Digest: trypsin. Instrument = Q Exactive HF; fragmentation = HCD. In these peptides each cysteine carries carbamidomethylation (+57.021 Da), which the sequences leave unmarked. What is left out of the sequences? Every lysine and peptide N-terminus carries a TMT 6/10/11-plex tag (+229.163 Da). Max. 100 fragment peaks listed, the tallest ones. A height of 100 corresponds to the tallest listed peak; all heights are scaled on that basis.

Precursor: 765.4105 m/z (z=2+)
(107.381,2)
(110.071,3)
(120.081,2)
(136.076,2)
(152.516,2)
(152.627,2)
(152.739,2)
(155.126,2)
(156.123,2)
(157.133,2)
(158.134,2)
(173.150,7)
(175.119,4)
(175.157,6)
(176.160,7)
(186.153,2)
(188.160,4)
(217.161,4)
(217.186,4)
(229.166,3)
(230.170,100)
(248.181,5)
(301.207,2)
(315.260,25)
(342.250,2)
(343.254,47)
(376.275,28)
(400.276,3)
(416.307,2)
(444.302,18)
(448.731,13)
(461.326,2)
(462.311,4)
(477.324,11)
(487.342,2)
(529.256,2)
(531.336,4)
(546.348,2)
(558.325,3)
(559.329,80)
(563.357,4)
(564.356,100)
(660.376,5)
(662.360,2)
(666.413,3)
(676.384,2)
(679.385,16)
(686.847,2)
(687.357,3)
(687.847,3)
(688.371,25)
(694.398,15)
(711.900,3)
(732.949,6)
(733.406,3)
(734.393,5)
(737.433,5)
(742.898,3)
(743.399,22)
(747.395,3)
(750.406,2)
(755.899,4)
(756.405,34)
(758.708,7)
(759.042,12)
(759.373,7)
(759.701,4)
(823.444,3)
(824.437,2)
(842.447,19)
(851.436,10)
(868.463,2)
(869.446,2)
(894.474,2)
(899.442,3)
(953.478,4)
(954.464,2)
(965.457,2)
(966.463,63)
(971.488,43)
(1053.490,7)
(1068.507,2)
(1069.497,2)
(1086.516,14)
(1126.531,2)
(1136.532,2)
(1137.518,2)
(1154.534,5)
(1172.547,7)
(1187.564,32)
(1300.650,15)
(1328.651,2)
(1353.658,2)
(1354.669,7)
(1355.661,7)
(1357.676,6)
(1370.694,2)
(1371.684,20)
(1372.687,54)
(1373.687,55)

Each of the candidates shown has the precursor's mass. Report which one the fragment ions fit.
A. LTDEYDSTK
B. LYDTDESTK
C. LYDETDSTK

A
Matched ions (b and y): 16 for A, 8 for B and 10 for C.

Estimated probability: 99%
Annotation: 230.17 is tag ion, 564.36 is y3, 559.33 is b3, 966.46 is b6, 343.25 is b1, 971.49 is y6, 756.41 is precursor-18(2+), 1187.56 is y8, 376.28 is y1, 688.37 is b4, 315.26 is a1, 842.45 is y5, 444.30 is b2, 679.39 is y4, 1086.52 is y7, 477.32 is y2, 851.44 is b5, 1053.49 is b7, 660.38 is a4, 1154.53 is b8, 953.48 is y6-18, 531.34 is a3, 823.44 is a5, 1136.53 is b8-18, 416.31 is a2, 136.08 is immonium Y, 954.46 is y6-17, 662.36 is y4-17, 1069.50 is y7-17, 1068.51 is y7-18, 824.44 is y5-18, 546.35 is y3-18